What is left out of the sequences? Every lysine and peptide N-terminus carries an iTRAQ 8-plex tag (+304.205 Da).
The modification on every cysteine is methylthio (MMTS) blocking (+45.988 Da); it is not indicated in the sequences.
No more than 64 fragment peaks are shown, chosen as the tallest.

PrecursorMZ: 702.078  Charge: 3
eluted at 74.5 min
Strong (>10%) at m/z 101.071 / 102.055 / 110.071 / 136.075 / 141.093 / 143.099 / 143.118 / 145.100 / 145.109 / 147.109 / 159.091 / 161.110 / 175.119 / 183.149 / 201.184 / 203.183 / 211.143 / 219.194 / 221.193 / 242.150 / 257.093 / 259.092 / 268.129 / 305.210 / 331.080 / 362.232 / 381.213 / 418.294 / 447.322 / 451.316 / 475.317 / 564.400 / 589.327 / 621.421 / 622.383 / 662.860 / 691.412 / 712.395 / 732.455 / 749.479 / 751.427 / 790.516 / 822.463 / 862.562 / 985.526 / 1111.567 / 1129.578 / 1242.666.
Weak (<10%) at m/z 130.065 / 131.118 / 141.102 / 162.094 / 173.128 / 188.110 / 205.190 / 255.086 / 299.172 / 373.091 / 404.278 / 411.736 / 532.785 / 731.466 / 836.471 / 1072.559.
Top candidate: GIFEAYSGILQGIK
Estimated probability: 0.99
Alternatives: none
Elemental formula: C84[13C]14H158N22[15N]2O26 | Calculated mass: 2103.2189 Da | Backbone bonds with an ion: 13 of 13 | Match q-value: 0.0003 | Neutral mass: 2103.212 Da
Annotated peaks: 451.32 -> y1, 564.40 -> y2, 621.42 -> y3, 749.48 -> y4, 862.56 -> y5, 362.23 -> b1, 475.32 -> b2, 622.38 -> b3, 751.43 -> b4, 822.46 -> b5, 985.53 -> b6, 1072.56 -> b7, 1129.58 -> b8, 1242.67 -> b9, 731.47 -> y4-H2O, 732.46 -> y4-NH3, 1111.57 -> b8-H2O, 447.32 -> a2, 242.15 -> int. LQ, 299.17 -> int. LQG, 101.07 -> immonium Q, 102.06 -> immonium E, 136.08 -> immonium Y, 305.21 -> tag ion

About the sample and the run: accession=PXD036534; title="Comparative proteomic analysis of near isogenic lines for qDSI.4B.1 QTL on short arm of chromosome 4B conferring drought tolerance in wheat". The sample originates from Triticum aestivum. Conditions of this sample: strain: near-isogenic line pair qDSI.4B.1-8; material: flag leaf; time: 7 days after anthesis; fraction: 8. The proteins underwent trypsin digestion. Measured on Q Exactive HF.